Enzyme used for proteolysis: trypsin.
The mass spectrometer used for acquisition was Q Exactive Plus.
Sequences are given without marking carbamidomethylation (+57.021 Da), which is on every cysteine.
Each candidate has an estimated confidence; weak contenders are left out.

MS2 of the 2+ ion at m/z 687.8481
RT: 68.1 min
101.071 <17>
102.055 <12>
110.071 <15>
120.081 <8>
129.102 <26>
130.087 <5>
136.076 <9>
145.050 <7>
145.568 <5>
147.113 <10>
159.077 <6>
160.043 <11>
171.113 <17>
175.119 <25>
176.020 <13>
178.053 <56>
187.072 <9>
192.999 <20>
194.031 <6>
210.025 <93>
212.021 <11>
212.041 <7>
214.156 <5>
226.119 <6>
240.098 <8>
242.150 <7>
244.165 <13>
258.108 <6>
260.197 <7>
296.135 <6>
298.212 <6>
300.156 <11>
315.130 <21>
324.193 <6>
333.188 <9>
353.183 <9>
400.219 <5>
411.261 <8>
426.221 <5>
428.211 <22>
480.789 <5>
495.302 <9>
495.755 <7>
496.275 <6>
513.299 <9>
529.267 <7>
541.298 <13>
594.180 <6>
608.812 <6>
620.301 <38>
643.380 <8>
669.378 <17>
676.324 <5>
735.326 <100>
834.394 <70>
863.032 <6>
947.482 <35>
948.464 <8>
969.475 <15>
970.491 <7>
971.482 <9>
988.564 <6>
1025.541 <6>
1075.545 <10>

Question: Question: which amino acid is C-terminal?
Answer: Residue: arginine (R).

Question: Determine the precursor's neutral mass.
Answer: It comes to 1373.682 Da, via (m/z − 1.00728) × 2.

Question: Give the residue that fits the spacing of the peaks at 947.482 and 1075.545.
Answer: The two peaks differ by 128.063; this matches glutamine (Q), residue mass 128.059.

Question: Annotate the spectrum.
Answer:
175.119 y1 +R
333.188 y3 +GT
620.301 y6 +SAE
735.326 y7 +N[Deamidated]
834.394 y8 +V
947.482 y9 +L
1075.545 y10 +Q
171.113 b2 +LG
300.156 b3 +E
428.211 b4 +Q
541.298 b5 +L
529.267 y10-H2O(2+)
400.219 a4
240.098 internal-AEG-H2O
258.108 internal-AEG
315.130 internal-GEQ
101.071 imm Q
102.055 imm E

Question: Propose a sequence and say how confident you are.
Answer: LGEQLVN[Deamidated]SAEGTR (prob. 99%)

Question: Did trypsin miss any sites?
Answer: None present.